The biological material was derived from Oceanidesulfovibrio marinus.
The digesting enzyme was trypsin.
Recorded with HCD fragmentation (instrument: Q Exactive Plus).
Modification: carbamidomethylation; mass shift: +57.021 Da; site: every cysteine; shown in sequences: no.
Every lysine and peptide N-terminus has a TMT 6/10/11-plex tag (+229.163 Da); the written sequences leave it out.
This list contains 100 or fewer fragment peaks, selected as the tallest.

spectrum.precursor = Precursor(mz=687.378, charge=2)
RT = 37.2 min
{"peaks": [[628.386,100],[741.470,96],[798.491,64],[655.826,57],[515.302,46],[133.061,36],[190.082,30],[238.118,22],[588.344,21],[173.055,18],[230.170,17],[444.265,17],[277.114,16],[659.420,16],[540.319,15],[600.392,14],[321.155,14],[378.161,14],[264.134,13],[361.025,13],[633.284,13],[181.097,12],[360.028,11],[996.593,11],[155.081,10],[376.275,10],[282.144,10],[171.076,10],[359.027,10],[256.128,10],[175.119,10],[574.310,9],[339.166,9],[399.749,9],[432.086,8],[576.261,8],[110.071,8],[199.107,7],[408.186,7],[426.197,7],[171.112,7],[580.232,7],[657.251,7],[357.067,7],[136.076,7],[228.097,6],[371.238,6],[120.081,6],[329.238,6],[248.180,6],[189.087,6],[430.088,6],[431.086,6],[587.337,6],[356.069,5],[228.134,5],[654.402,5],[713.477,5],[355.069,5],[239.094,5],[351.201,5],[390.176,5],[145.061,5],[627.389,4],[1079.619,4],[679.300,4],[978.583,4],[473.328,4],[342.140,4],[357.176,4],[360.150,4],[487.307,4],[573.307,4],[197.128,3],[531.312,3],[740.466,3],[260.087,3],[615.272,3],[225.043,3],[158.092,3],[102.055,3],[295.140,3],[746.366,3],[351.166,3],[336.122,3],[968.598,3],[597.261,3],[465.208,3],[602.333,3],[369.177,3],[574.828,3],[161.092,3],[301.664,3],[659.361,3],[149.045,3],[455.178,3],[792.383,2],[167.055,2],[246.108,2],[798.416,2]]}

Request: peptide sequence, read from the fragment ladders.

At charge 2+, a precursor m/z of 687.378 gives a neutral mass of 1372.741 Da.

The y ladder begins at 19.018 (water plus a proton) and is read from the C-terminus:
y1 133.061: +114.043 = N
y2 190.082: +57.021 = G
y3 277.114: +87.032 = S
y4 378.161: +101.047 = T
y6 576.261: +198.100 = a mass that would fit P + T
y7 633.284: +57.023 = G
y8 746.366: +113.082 = L/I
Last y ion to whole peptide (MH+): 627.38 = an unresolved gap

For the b series, read from the N-terminus and start from a proton (1.007):
b1 329.238: +328.231 = V with the terminal +229.16
b2 444.265: +115.027 = D
b3 515.302: +71.037 = A
b4 628.386: +113.084 = L/I
b5 741.470: +113.084 = L/I
b6 798.491: +57.021 = G
b8 996.593: +198.102 = a mass that would fit P + T

That gives VDALLG[gap 198.102]TSGN; these steps do not settle the rest. Read L as L or I.

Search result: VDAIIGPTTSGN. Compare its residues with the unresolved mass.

The gap of 198.102 is PT, calculated 198.100.
Peptide mass: 1372.740 Da (calculated).

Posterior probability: 99%
Assigned peaks: y1 (133.06), internal SG (145.06), internal GP (155.08), internal TS-CO (161.09), internal TS-H2O (171.08), internal IG (171.11), y2-NH3 (173.06), internal PT-H2O (181.10), internal TS (189.09), y2 (190.08), internal PT (199.11), internal TSG-H2O (228.10), whole tag (230.17), internal GPT-H2O (238.12), internal TSG (246.11), internal GPT (256.13), y3-NH3 (260.09), y3 (277.11), b1 (329.24), internal GPTT (357.18), y4-H2O (360.15), y4 (378.16), b2 (444.27), a3 (487.31), b3 (515.30), y6 (576.26), a4 (600.39), y7-H2O (615.27), b4 (628.39), y7 (633.28), a5 (713.48), b5 (741.47), y8 (746.37), b6 (798.49), a8 (968.60), b8-H2O (978.58), b8 (996.59), b9-H2O (1079.62)